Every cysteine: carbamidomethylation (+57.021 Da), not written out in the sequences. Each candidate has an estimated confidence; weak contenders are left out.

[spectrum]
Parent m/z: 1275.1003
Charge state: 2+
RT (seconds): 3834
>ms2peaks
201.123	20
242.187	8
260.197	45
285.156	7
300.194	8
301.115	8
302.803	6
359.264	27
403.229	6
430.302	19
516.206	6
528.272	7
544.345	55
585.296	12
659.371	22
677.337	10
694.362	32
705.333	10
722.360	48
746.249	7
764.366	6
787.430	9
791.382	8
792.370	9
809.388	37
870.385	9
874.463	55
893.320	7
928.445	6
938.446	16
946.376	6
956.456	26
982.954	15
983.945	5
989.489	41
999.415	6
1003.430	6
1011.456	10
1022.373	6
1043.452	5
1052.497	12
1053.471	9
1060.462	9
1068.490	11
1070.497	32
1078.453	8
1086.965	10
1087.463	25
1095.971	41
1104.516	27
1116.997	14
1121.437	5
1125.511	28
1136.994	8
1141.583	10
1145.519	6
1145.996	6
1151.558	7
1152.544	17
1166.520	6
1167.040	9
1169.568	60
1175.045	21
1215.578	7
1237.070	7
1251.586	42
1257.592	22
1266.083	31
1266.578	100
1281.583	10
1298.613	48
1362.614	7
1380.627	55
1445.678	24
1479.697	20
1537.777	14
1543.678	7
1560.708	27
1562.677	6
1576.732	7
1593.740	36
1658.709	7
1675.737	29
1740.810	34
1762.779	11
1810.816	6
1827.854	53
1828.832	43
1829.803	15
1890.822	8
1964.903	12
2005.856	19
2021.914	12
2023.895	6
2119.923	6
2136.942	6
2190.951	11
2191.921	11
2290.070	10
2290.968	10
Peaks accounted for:
- y2, 260.197
- y3, 359.264
- y4, 430.302
- y5, 544.345
- y6, 659.371
- y7, 787.430
- y8, 874.463
- y9, 989.489
- y10, 1104.516
- y11, 1251.586
- y12, 1380.627
- y13, 1479.697
- y14, 1593.740
- y15, 1740.810
- y16, 1827.854
- y17, 1964.903
- y17^2+, 982.954
- y18, 2021.914
- y18^2+, 1011.456
- y19^2+, 1068.490
- y20^2+, 1125.511
- y21^2+, 1175.045
- b2, 201.123
- b3, 300.194
- b5, 528.272
- b6, 585.296
- b7, 722.360
- b8, 809.388
- b9, 956.456
- b10, 1070.497
- b11, 1169.568
- b12, 1298.613
- b13, 1445.678
- b14, 1560.708
- b15, 1675.737
- b16, 1762.779
- b17, 1890.822
- b18, 2005.856
- b18^2+, 1003.430
- b19, 2119.923
- b19^2+, 1060.462
- b20, 2190.951
- b20^2+, 1095.971
- b21^2+, 1145.519
- y2-18, 242.187
- y12-18, 1362.614
- y14-17, 1576.732
- y16-17, 1810.816
- y20-17^2+, 1116.997
- y21-17^2+, 1166.520
- b7-17, 705.333
- b8-18, 791.382
- b8-17, 792.370
- b9-18, 938.446
- b10-18, 1052.497
- b10-17, 1053.471
- b11-18, 1151.558
- b11-17, 1152.544
- b12-17, 1281.583
- b14-17, 1543.678
- b15-17, 1658.709
- b20-18^2+, 1086.965
- b20-17^2+, 1087.463
- b21-17^2+, 1136.994
- a7, 694.362
- a11, 1141.583
- prec-18^2+, 1266.083
- prec-17^2+, 1266.578
- int. NAV, 285.156
- int. DNA, 301.115
Possible sequences:
1. SIVNNGHSFNVEFDDSQDNAVLK [high, 99%]
Elemental formula: C109H165N31O40 | Calculated mass: 2548.1830 Da | Precursor neutral mass: 2548.186 Da

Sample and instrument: The sample was taken from Mus musculus. Conditions of this sample: strain: C57BL/6; material: jejunum enterocytes. Proteolytic enzyme: trypsin. For these spectra the fragmentation method was HCD.